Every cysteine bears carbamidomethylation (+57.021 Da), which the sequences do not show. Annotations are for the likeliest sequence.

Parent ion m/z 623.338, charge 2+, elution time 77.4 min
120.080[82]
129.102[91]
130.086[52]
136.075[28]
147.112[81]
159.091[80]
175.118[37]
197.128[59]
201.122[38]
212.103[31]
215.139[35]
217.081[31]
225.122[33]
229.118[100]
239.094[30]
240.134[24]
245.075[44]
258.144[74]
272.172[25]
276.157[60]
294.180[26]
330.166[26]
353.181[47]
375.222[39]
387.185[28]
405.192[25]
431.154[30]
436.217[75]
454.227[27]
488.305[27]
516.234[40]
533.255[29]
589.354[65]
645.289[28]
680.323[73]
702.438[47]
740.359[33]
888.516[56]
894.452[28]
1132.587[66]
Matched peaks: [(129.102, "y1-H2O"), (130.086, "y1-NH3"), (147.112, "y1"), (159.091, "Imm-W"), (197.128, "internal LT-H2O"), (201.122, "a2"), (215.139, "internal LT"), (217.081, "internal N[Deamidated]E-CO"), (229.118, "b2"), (245.075, "internal N[Deamidated]E"), (258.144, "y2-H2O"), (276.157, "y2"), (330.166, "a3"), (375.222, "y3"), (431.154, "internal N[Deamidated]EW"), (488.305, "y4"), (589.354, "y5"), (702.438, "y6"), (740.359, "b6-H2O"), (888.516, "y7"), (1132.587, "y9")]
Assignment: IN[Deamidated]EWLTLVEK [99%]
Mods: deamidation on N2
Cleavages seen: 9 of 9
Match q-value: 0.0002
Taxon: Mus musculus
Measured neutral mass: 1244.661 Da

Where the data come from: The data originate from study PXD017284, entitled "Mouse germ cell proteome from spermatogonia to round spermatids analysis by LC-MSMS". Source organism: Mus musculus. The sample: material: male germ cells; time: round spermatids; fraction: fraction 1. Enzymatic digestion was performed using trypsin. How were the spectra acquired? On Q Exactive HF, using HCD.